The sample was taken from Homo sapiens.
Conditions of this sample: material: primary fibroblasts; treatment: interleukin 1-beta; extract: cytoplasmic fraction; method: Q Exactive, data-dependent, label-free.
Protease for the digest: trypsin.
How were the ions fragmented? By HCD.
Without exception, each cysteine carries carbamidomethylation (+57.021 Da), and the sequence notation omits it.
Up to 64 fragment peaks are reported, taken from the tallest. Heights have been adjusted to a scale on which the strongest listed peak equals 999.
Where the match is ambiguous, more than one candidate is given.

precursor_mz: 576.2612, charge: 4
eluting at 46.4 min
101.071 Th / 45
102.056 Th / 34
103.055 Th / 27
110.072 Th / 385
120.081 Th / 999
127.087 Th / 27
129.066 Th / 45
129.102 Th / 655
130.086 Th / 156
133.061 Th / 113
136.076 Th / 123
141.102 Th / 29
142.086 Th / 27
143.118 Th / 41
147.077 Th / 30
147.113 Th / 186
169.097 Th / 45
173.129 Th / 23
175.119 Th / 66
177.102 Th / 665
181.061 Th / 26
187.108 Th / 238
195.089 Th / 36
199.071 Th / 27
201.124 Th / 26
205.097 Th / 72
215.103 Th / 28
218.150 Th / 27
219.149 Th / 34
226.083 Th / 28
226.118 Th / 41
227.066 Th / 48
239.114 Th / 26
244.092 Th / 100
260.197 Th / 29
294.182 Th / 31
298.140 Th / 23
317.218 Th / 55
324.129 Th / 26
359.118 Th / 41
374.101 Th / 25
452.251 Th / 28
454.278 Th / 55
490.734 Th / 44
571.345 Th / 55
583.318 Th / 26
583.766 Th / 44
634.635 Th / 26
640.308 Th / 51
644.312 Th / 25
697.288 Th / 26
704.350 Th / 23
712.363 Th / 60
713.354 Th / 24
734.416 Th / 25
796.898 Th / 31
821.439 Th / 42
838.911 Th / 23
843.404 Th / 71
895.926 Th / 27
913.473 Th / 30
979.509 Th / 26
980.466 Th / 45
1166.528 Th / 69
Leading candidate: GFDQDM[Oxidation]ANKIGEHMEEHGIK 99%
PTMs: oxidation on M6; Chemical formula: C96H148N28O34S2; Theoretical neutral mass: 2301.0154 Da; Precursor error: +0.1 ppm; Intensity explained: 72%; From protein: Thioredoxin reductase 1, cytoplasmic (TXNRD1, Q16881); Protein's organism: Homo sapiens
Peak labels:
101.071  imm(Q)
102.056  imm(E)
110.072  imm(H)
120.081  imm(F)
129.102  y1-H2O
130.086  y1-NH3
147.113  y1
177.102  a2
195.089  int HG
205.097  b2
244.092  int DQ
260.197  y2
317.218  y3
324.129  int GEH
359.118  int DQD
454.278  y4
490.734  y8++
583.318  y5
583.766  y10++
640.308  y11++
704.350  y12++
712.363  y6
796.898  y14++
843.404  y7
980.466  y8
1166.528  y10